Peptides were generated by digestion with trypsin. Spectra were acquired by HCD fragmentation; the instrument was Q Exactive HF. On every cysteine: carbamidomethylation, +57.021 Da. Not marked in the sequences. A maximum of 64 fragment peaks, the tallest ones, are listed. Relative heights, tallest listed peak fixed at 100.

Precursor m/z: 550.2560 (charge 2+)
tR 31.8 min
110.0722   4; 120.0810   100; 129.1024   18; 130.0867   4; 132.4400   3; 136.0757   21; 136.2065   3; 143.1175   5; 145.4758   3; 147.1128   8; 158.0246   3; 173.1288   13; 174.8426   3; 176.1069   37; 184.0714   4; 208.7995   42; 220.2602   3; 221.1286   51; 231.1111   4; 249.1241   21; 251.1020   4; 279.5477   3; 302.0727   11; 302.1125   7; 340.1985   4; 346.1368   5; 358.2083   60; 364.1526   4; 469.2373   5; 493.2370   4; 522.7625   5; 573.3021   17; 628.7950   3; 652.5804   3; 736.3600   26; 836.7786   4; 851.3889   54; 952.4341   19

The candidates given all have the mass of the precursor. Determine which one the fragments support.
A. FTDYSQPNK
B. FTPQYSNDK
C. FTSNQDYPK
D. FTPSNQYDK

Choice A, FTDYSQPNK. For the b and y ions, the match counts are 8 for A, 4 for B, 4 for C and 4 for D.

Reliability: high
Peak assignments:
120.0810: imm(F)
129.1024: y1-18
130.0867: y1-17
136.0757: imm(Y)
147.1128: y1
221.1286: a2
231.1111: b2-18
249.1241: b2
251.1020: internal-YS
340.1985: y3-18
346.1368: b3-18
358.2083: y3
364.1526: b3
469.2373: y4-17
573.3021: y5
736.3600: y6
851.3889: y7
952.4341: y8